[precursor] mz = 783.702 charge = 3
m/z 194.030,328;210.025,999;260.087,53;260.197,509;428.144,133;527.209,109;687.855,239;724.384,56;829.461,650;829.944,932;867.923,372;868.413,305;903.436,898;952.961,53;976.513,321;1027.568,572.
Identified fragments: 260.087 (b3), 260.197 (y2), 428.144 (b5-NH3), 527.209 (b6-NH3), 687.855 (y11++), 867.923 (y15++), 903.436 (y16++), 952.961 (y17++)
Shortlist:
* GSDANVAGTSN(deam)GKEWERDVDIK: 85%
Calculated mass: 2348.0880 Da
Matched intensity: 36%
Taxon: Pseudomonas putida

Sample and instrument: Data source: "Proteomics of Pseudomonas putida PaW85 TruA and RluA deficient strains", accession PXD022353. Source organism: Pseudomonas putida KT2440. Sample conditions: strain: PaW85 (KT2440 isogenic); material: whole cells; genotype: wild type; medium: M9 glucose + casamino acids; time: mid-log phase. Proteins were proteolysed with trypsin. Spectrometer: LTQ Orbitrap XL.